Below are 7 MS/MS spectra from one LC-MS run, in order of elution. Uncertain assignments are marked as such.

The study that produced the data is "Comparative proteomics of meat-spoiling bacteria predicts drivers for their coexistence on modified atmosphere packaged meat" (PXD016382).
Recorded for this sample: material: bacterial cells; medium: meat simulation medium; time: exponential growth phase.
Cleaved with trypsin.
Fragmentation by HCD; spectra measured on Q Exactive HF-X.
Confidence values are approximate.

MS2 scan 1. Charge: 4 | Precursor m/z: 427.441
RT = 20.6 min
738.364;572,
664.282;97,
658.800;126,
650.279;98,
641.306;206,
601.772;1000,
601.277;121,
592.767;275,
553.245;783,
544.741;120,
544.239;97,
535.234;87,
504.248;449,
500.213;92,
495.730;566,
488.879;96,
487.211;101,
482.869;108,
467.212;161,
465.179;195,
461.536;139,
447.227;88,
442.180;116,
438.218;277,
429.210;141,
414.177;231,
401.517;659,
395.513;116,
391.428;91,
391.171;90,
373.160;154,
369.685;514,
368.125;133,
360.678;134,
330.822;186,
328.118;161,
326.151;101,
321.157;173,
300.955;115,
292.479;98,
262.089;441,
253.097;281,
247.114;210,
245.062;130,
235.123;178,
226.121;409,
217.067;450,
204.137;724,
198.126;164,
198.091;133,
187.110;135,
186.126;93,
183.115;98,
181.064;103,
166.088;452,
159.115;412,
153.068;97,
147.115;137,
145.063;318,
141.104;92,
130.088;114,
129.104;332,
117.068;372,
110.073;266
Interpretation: GSVM[Oxidation]NPN[Deamidated]DHPHGGGEGK
Certainty: probable, 95%
Mods: oxidation on M4 and deamidation on N7; Theoretical neutral mass: 1705.7114 Da; Observed mass: 1705.735 Da
Peaks accounted for:
738.364;572 [y8],
664.282;97 [none],
658.800;126 [y13++],
650.279;98 [y13-NH3++],
641.306;206 [y7],
601.772;1000 [y12++],
601.277;121 [none],
592.767;275 [y12-H2O++],
553.245;783 [y11++],
544.741;120 [y11-H2O++ 13C],
544.239;97 [y11-H2O++],
535.234;87 [int(PHGGGE)],
504.248;449 [y6],
500.213;92 [none],
495.730;566 [y10++],
488.879;96 [none],
487.211;101 [int(DHPH)],
482.869;108 [none],
467.212;161 [none],
465.179;195 [int(PN[Deamidated]DH)],
461.536;139 [none],
447.227;88 [y5],
442.180;116 [none],
438.218;277 [y9++],
429.210;141 [none],
414.177;231 [none],
401.517;659 [y12+++],
395.513;116 [none],
391.428;91 [y15++++],
391.171;90 [b4],
373.160;154 [b4-H2O],
369.685;514 [y8++],
368.125;133 [int(N[Deamidated]DH)],
360.678;134 [y8-H2O++],
330.822;186 [y10+++],
328.118;161 [int(PN[Deamidated]D)],
326.151;101 [none],
321.157;173 [y7++],
300.955;115 [none],
292.479;98 [y9+++],
262.089;441 [int(M[Oxidation]N)],
253.097;281 [int(DH)],
247.114;210 [int(VM[Oxidation])],
245.062;130 [none],
235.123;178 [int(HP)],
226.121;409 [b3-H2O],
217.067;450 [none],
204.137;724 [y2],
198.126;164 [none],
198.091;133 [none],
187.110;135 [y2-NH3],
186.126;93 [y2-H2O],
183.115;98 [none],
181.064;103 [none],
166.088;452 [none],
159.115;412 [none],
153.068;97 [none],
147.115;137 [y1],
145.063;318 [b2],
141.104;92 [none],
130.088;114 [y1-NH3],
129.104;332 [y1-H2O],
117.068;372 [a2],
110.073;266 [Imm-H]

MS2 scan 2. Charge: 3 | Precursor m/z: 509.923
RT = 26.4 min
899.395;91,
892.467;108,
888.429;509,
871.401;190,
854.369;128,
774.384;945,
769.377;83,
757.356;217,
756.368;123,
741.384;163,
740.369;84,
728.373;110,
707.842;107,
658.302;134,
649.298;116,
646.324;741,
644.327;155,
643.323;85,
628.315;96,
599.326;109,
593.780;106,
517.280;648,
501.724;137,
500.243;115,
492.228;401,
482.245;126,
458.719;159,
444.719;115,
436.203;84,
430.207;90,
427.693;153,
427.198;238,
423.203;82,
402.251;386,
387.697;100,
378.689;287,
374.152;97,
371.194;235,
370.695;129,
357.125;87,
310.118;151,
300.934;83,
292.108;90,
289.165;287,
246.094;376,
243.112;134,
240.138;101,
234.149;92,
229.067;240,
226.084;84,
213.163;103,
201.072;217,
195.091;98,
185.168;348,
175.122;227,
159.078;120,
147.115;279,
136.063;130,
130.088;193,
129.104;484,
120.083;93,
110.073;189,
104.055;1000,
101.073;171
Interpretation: LVEKDYDDKGW[Dioxidation]K
Certainty: outside chance, 35%
Observed mass: 1526.747 Da
Peaks accounted for:
899.395;91 [none],
892.467;108 [none],
888.429;509 [none],
871.401;190 [none],
854.369;128 [none],
774.384;945 [none],
769.377;83 [none],
757.356;217 [none],
756.368;123 [none],
741.384;163 [none],
740.369;84 [none],
728.373;110 [none],
707.842;107 [y11++],
658.302;134 [y10++],
649.298;116 [y10-H2O++],
646.324;741 [none],
644.327;155 [none],
643.323;85 [none],
628.315;96 [none],
599.326;109 [none],
593.780;106 [y9++],
517.280;648 [none],
501.724;137 [none],
500.243;115 [none],
492.228;401 [none],
482.245;126 [none],
458.719;159 [none],
444.719;115 [none],
436.203;84 [none],
430.207;90 [none],
427.693;153 [none],
427.198;238 [none],
423.203;82 [none],
402.251;386 [none],
387.697;100 [none],
378.689;287 [none],
374.152;97 [none],
371.194;235 [none],
370.695;129 [none],
357.125;87 [none],
310.118;151 [none],
300.934;83 [none],
292.108;90 [none],
289.165;287 [none],
246.094;376 [none],
243.112;134 [none],
240.138;101 [none],
234.149;92 [none],
229.067;240 [none],
226.084;84 [none],
213.163;103 [b2],
201.072;217 [none],
195.091;98 [none],
185.168;348 [a2],
175.122;227 [none],
159.078;120 [none],
147.115;279 [y1],
136.063;130 [none],
130.088;193 [y1-NH3],
129.104;484 [y1-H2O],
120.083;93 [none],
110.073;189 [none],
104.055;1000 [none],
101.073;171 [none]

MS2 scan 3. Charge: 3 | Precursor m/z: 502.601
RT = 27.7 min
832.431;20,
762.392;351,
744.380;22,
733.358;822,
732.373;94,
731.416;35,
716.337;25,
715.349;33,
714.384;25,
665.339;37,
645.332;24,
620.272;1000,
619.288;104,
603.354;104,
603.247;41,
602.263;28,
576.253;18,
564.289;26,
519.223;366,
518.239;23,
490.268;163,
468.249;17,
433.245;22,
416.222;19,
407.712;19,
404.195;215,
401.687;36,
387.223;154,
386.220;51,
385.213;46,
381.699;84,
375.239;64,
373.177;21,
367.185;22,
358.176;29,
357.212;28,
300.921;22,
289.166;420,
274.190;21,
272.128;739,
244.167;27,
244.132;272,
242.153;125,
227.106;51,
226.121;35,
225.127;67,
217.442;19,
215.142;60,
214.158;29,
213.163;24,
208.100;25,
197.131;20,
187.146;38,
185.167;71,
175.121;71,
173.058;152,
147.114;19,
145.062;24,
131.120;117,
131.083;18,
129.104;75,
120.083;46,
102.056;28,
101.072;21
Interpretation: ASKETQEQIDTVR selected as M+1
Certainty: probable, 90%
Mods: none; Theoretical neutral mass: 1503.7529 Da; Observed mass: 1504.781 Da (M+1 peak)
Peaks accounted for:
832.431;20 [none],
762.392;351 [none],
744.380;22 [none],
733.358;822 [none],
732.373;94 [none],
731.416;35 [y6],
716.337;25 [none],
715.349;33 [none],
714.384;25 [y6-NH3],
665.339;37 [y11-NH3++],
645.332;24 [b6],
620.272;1000 [none],
619.288;104 [none],
603.354;104 [y5],
603.247;41 [none],
602.263;28 [none],
576.253;18 [none],
564.289;26 [none],
519.223;366 [none],
518.239;23 [none],
490.268;163 [y4],
468.249;17 [none],
433.245;22 [none],
416.222;19 [b4],
407.712;19 [none],
404.195;215 [none],
401.687;36 [none],
387.223;154 [none],
386.220;51 [none],
385.213;46 [none],
381.699;84 [none],
375.239;64 [y3],
373.177;21 [none],
367.185;22 [none],
358.176;29 [none],
357.212;28 [y6-H2O++],
300.921;22 [none],
289.166;420 [none],
274.190;21 [y2],
272.128;739 [none],
244.167;27 [none],
244.132;272 [none],
242.153;125 [none],
227.106;51 [none],
226.121;35 [none],
225.127;67 [none],
217.442;19 [none],
215.142;60 [none],
214.158;29 [none],
213.163;24 [none],
208.100;25 [none],
197.131;20 [none],
187.146;38 [none],
185.167;71 [none],
175.121;71 [y1],
173.058;152 [none],
147.114;19 [none],
145.062;24 [none],
131.120;117 [none],
131.083;18 [a2],
129.104;75 [none],
120.083;46 [none],
102.056;28 [Imm-E],
101.072;21 [Imm-Q]

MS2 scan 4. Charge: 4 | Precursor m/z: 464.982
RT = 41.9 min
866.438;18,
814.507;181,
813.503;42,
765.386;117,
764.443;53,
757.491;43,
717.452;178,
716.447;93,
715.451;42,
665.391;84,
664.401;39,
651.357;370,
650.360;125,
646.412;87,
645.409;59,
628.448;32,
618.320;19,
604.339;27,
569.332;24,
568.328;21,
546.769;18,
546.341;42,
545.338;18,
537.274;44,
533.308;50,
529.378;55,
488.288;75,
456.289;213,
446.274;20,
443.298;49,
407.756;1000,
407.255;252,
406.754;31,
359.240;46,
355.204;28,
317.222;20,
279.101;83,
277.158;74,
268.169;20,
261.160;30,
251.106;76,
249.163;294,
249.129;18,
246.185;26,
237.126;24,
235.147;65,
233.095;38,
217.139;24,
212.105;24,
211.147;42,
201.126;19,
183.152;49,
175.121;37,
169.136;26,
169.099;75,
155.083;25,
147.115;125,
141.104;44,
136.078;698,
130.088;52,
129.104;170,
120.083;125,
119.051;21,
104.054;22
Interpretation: IMDKFEPEDFAEEKK selected as M+1
Certainty: outside chance, 25%
Observed mass: 1855.899 Da (M+1 peak)
Peaks accounted for:
866.438;18 [y7],
814.507;181 [none],
813.503;42 [none],
765.386;117 [none],
764.443;53 [none],
757.491;43 [none],
717.452;178 [none],
716.447;93 [none],
715.451;42 [none],
665.391;84 [none],
664.401;39 [none],
651.357;370 [none],
650.360;125 [none],
646.412;87 [none],
645.409;59 [none],
628.448;32 [none],
618.320;19 [none],
604.339;27 [y5],
569.332;24 [none],
568.328;21 [none],
546.769;18 [y9++],
546.341;42 [none],
545.338;18 [none],
537.274;44 [none],
533.308;50 [none],
529.378;55 [none],
488.288;75 [none],
456.289;213 [none],
446.274;20 [none],
443.298;49 [none],
407.756;1000 [none],
407.255;252 [none],
406.754;31 [none],
359.240;46 [none],
355.204;28 [none],
317.222;20 [none],
279.101;83 [none],
277.158;74 [none],
268.169;20 [none],
261.160;30 [none],
251.106;76 [none],
249.163;294 [none],
249.129;18 [none],
246.185;26 [none],
237.126;24 [none],
235.147;65 [none],
233.095;38 [none],
217.139;24 [a2],
212.105;24 [none],
211.147;42 [none],
201.126;19 [none],
183.152;49 [none],
175.121;37 [none],
169.136;26 [none],
169.099;75 [none],
155.083;25 [none],
147.115;125 [y1],
141.104;44 [none],
136.078;698 [none],
130.088;52 [y1-NH3],
129.104;170 [none],
120.083;125 [Imm-F],
119.051;21 [none],
104.054;22 [Imm-M]

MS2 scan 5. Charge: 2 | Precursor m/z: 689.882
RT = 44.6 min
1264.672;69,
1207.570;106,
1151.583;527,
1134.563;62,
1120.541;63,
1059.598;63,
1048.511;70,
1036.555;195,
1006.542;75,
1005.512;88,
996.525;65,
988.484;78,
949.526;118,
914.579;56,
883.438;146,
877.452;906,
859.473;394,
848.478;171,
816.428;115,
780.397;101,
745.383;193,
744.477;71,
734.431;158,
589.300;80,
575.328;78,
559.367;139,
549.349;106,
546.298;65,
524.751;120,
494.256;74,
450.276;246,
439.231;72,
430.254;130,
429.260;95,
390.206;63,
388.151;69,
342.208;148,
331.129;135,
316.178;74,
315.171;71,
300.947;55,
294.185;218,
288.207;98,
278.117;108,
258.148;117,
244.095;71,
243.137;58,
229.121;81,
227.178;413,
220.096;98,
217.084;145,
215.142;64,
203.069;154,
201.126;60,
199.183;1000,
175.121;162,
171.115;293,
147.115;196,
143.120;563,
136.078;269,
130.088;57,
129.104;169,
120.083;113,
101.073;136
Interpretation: ILDSTNGQVGVFK selected as M+1
Certainty: secure, 99%
Mods: none; Theoretical neutral mass: 1376.7300 Da; Observed mass: 1377.749 Da (M+1 peak)
Peaks accounted for:
1264.672;69 [y12],
1207.570;106 [none],
1151.583;527 [y11],
1134.563;62 [y11-NH3],
1120.541;63 [none],
1059.598;63 [none],
1048.511;70 [none],
1036.555;195 [y10],
1006.542;75 [none],
1005.512;88 [none],
996.525;65 [none],
988.484;78 [none],
949.526;118 [y9],
914.579;56 [none],
883.438;146 [none],
877.452;906 [none],
859.473;394 [none],
848.478;171 [y8],
816.428;115 [none],
780.397;101 [none],
745.383;193 [none],
744.477;71 [none],
734.431;158 [y7],
589.300;80 [none],
575.328;78 [none],
559.367;139 [none],
549.349;106 [y5],
546.298;65 [none],
524.751;120 [none],
494.256;74 [none],
450.276;246 [y4],
439.231;72 [none],
430.254;130 [none],
429.260;95 [none],
390.206;63 [none],
388.151;69 [none],
342.208;148 [b3],
331.129;135 [none],
316.178;74 [none],
315.171;71 [none],
300.947;55 [none],
294.185;218 [y2],
288.207;98 [none],
278.117;108 [none],
258.148;117 [none],
244.095;71 [none],
243.137;58 [none],
229.121;81 [none],
227.178;413 [b2],
220.096;98 [none],
217.084;145 [none],
215.142;64 [none],
203.069;154 [none],
201.126;60 [none],
199.183;1000 [a2],
175.121;162 [none],
171.115;293 [none],
147.115;196 [y1],
143.120;563 [none],
136.078;269 [none],
130.088;57 [y1-NH3],
129.104;169 [y1-H2O],
120.083;113 [Imm-F],
101.073;136 [Imm-Q]

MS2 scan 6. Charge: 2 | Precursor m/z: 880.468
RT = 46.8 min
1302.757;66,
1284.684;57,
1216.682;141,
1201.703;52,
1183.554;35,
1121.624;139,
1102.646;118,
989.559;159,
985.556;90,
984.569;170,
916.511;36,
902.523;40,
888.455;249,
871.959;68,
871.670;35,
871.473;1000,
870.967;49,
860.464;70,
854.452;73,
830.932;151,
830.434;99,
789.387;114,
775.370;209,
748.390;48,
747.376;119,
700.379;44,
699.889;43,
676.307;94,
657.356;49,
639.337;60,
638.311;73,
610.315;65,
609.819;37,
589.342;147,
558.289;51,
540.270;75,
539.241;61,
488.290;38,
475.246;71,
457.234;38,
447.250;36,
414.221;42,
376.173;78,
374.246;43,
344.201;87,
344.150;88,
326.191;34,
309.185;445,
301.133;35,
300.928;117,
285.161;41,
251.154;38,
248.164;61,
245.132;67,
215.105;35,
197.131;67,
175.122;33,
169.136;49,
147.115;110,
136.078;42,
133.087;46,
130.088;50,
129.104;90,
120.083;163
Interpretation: VPFMYHIPGQTNGGIK selected as M+1
Certainty: secure, 99%
Mods: none; Theoretical neutral mass: 1757.8923 Da; Observed mass: 1758.921 Da (M+1 peak)
Peaks accounted for:
1302.757;66 [none],
1284.684;57 [y12],
1216.682;141 [none],
1201.703;52 [none],
1183.554;35 [none],
1121.624;139 [y11],
1102.646;118 [none],
989.559;159 [none],
985.556;90 [none],
984.569;170 [y10],
916.511;36 [none],
902.523;40 [none],
888.455;249 [b7],
871.959;68 [none],
871.670;35 [none],
871.473;1000 [y9],
870.967;49 [precursor-H2O++],
860.464;70 [a7],
854.452;73 [y9-NH3],
830.932;151 [y15++ 13C],
830.434;99 [y15++],
789.387;114 [int(PFMYHI)],
775.370;209 [b6],
748.390;48 [none],
747.376;119 [a6],
700.379;44 [y7-NH3],
699.889;43 [none],
676.307;94 [none],
657.356;49 [none],
639.337;60 [none],
638.311;73 [b5],
610.315;65 [a5],
609.819;37 [none],
589.342;147 [y6],
558.289;51 [none],
540.270;75 [none],
539.241;61 [int(PFMY)],
488.290;38 [y5],
475.246;71 [b4],
457.234;38 [b4-H2O],
447.250;36 [a4],
414.221;42 [int(YHI)],
376.173;78 [int(PFM)],
374.246;43 [y4],
344.201;87 [b3],
344.150;88 [none],
326.191;34 [b3-H2O],
309.185;445 [none],
301.133;35 [int(YH)],
300.928;117 [none],
285.161;41 [none],
251.154;38 [int(HI)],
248.164;61 [none],
245.132;67 [int(PF)],
215.105;35 [none],
197.131;67 [b2],
175.122;33 [none],
169.136;49 [a2],
147.115;110 [y1],
136.078;42 [Imm-Y],
133.087;46 [none],
130.088;50 [y1-NH3],
129.104;90 [y1-H2O],
120.083;163 [Imm-F]

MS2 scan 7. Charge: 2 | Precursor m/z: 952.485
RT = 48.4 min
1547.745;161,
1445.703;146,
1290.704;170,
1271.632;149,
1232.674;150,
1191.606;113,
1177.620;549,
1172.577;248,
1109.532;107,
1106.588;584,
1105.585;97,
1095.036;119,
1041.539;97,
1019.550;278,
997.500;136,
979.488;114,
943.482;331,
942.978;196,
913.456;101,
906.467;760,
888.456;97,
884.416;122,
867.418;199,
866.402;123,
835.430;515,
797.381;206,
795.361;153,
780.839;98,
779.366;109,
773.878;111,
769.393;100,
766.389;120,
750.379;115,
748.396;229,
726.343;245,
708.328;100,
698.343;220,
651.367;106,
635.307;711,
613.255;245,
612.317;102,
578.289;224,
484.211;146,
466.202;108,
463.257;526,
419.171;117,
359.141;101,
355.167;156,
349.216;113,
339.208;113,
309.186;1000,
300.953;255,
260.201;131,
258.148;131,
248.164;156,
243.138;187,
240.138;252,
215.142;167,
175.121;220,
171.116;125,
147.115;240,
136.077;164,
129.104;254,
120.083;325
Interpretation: GISVTSSVMQFDYQGKR selected as M+1
Certainty: secure, 98%
Mods: none; Theoretical neutral mass: 1901.9305 Da; Observed mass: 1902.955 Da (M+1 peak)
Peaks accounted for:
1547.745;161 [none],
1445.703;146 [y12],
1290.704;170 [none],
1271.632;149 [y10],
1232.674;150 [none],
1191.606;113 [none],
1177.620;549 [none],
1172.577;248 [y9],
1109.532;107 [none],
1106.588;584 [none],
1105.585;97 [none],
1095.036;119 [none],
1041.539;97 [y8],
1019.550;278 [none],
997.500;136 [none],
979.488;114 [none],
943.482;331 [precursor-NH3++],
942.978;196 [precursor-H2O++],
913.456;101 [y7],
906.467;760 [none],
888.456;97 [none],
884.416;122 [none],
867.418;199 [none],
866.402;123 [none],
835.430;515 [none],
797.381;206 [none],
795.361;153 [none],
780.839;98 [none],
779.366;109 [none],
773.878;111 [y13++],
769.393;100 [none],
766.389;120 [y6],
750.379;115 [none],
748.396;229 [y6-H2O],
726.343;245 [none],
708.328;100 [none],
698.343;220 [none],
651.367;106 [y5],
635.307;711 [none],
613.255;245 [none],
612.317;102 [none],
578.289;224 [none],
484.211;146 [none],
466.202;108 [none],
463.257;526 [none],
419.171;117 [none],
359.141;101 [none],
355.167;156 [none],
349.216;113 [none],
339.208;113 [b4-H2O],
309.186;1000 [none],
300.953;255 [none],
260.201;131 [none],
258.148;131 [b3],
248.164;156 [none],
243.138;187 [none],
240.138;252 [b3-H2O],
215.142;167 [none],
175.121;220 [y1],
171.116;125 [b2],
147.115;240 [none],
136.077;164 [Imm-Y],
129.104;254 [none],
120.083;325 [Imm-F]